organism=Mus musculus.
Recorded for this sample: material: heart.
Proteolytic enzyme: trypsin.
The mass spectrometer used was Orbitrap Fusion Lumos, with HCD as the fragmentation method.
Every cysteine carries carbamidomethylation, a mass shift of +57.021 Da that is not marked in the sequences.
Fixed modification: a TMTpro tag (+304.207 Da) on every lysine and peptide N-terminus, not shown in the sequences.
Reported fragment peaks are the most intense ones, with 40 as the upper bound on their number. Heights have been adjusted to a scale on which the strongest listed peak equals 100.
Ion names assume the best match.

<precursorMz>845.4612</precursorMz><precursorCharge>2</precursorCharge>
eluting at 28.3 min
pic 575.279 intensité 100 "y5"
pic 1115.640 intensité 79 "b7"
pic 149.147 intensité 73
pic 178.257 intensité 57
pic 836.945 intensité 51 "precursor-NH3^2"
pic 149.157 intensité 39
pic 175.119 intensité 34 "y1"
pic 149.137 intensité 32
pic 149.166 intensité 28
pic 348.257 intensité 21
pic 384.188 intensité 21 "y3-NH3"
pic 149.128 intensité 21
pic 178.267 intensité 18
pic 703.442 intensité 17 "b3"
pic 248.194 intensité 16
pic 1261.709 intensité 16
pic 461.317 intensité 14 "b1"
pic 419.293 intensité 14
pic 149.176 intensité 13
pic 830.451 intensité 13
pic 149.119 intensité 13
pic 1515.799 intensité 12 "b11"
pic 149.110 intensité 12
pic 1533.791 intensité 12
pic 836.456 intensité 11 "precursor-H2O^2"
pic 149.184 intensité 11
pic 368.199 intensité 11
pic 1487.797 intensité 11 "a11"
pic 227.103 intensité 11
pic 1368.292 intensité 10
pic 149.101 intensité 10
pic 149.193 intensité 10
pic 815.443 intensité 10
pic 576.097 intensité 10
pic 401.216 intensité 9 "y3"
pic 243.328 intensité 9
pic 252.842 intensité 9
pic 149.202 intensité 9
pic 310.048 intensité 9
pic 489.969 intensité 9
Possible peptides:
  RLEISPDSSPER 0.90
Mods: only the fixed ones
Formula: C65[13C]7H121N19[15N]2O25
Calculated mass: 1688.9018 Da
Mass error: +3.6 ppm
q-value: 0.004
Protein: Plakophilin-2 (Pkp2, Q9CQ73)
Location: 147-158
Protein's organism: Mus musculus
Neutral mass: 1688.908 Da